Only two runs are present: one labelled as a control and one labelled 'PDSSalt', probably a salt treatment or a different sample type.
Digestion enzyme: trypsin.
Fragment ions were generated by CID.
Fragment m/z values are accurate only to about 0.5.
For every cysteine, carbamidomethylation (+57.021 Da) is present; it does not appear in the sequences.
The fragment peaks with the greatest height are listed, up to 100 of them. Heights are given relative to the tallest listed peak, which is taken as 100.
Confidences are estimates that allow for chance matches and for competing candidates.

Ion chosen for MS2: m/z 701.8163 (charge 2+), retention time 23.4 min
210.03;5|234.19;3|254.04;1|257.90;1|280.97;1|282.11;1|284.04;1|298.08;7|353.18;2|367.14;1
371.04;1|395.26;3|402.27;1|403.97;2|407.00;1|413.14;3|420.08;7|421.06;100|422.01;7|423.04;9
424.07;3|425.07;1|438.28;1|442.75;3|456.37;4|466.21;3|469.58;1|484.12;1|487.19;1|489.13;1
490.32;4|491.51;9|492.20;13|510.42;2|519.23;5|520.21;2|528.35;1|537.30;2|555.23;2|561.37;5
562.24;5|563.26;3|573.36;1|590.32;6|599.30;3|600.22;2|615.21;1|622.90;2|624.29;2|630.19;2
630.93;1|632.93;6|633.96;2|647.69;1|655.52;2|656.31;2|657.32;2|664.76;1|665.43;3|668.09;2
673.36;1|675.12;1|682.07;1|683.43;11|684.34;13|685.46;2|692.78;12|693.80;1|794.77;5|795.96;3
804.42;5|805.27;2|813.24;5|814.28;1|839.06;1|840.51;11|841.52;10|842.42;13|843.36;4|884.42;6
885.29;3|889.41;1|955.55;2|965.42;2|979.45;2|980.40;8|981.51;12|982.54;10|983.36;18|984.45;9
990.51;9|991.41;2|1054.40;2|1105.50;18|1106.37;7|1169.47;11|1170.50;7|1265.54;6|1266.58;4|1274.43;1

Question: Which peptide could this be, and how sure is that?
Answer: HCDGETLAVADSK
Match confidence: very high

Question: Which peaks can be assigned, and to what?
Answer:
234.19  y_2
420.08  y_4
519.23  y_5
590.32  y_6
804.42  y_8
990.51  y_10
1105.50  y_11
1265.54  y_12
298.08  b_2
413.14  b_3
599.30  b_5
813.24  b_7
884.42  b_8
983.36  b_9
492.20  b_9 2+
1054.40  b_10
1169.47  b_11
965.42  b_9-H2O
692.78  prec-H2O 2+
520.21  y_5 isotope
805.27  y_8 isotope
814.28  b_7 isotope
885.29  b_8 isotope
984.45  b_9 isotope
991.41  y_10 isotope
1106.37  y_11 isotope
1170.50  b_11 isotope
1266.58  y_12 isotope

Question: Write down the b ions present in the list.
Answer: b2, b3, b5, b7, b8, b9, b10 and b11.

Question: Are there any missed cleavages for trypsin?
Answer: No.

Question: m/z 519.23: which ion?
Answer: At m/z 519.23: y_5, corresponding to the last 5 residues (VADSK), charge 1+.

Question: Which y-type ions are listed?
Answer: y2, y4, y5, y6, y8, y10, y11 and y12.